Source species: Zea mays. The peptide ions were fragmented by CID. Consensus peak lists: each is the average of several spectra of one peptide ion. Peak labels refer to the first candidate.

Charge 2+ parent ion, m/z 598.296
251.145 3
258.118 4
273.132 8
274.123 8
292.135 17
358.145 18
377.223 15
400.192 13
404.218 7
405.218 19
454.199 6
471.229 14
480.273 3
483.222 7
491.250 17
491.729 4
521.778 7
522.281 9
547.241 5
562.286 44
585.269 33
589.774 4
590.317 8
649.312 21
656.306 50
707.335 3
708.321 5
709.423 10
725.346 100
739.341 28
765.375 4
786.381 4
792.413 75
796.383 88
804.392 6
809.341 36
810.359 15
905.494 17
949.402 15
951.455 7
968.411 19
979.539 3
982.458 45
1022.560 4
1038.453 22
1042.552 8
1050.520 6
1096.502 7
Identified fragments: 404.218: y3, 491.250: y4, 562.286: y5, 725.346: y6, 796.383: y7, 982.458: y8, 491.729: y8^2, 1096.502: y9, 400.192: b3, 471.229: b4, 273.132: y5-17^2, 707.335: y6-18, 708.321: y6-17, 483.222: y8-17^2, 454.199: b4-17, 589.774: precursor-17^2, 258.118: int WA
Rank 1: VNWAYASTQR
Confidence: 99%
Also possible: -
Mods: none
Matched intensity: 43%
Backbone bonds with an ion: 7 of 9
Order taken from the database: T8-R10